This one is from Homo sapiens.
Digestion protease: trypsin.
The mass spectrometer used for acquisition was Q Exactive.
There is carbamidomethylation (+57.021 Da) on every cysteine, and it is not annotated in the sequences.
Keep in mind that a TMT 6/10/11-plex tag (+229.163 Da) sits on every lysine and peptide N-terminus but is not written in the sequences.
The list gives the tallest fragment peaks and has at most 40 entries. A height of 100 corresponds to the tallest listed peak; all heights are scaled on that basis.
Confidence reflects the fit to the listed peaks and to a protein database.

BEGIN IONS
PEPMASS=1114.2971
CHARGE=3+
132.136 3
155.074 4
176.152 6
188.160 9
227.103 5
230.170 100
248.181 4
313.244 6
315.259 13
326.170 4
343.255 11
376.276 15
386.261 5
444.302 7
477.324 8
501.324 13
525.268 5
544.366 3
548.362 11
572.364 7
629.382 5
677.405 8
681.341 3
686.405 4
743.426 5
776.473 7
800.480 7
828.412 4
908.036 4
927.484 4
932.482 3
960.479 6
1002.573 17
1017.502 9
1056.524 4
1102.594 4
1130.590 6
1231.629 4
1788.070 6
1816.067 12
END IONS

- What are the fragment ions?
  internal-PE at 227.103, intact tag at 230.170, a1 at 315.259, internal-PEV at 326.170, b1 at 343.255, y1 at 376.276, b2 at 444.302, y2 at 477.324, b3 at 501.324, internal-PGLEQ at 525.268, a4 at 544.366, y3 at 548.362, b4 at 572.364, b5 at 629.382, y4 at 677.405, b6 at 686.405, b7 at 743.426, y5 at 776.473, b15²⁺ at 908.036, a9 at 932.482, b9 at 960.479, y7 at 1002.573, b10 at 1017.502, a11 at 1102.594, b11 at 1130.590, b12 at 1231.629

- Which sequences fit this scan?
  LTGAGGGGCGITLLKPGLEQPEVEATK
P(correct): 99%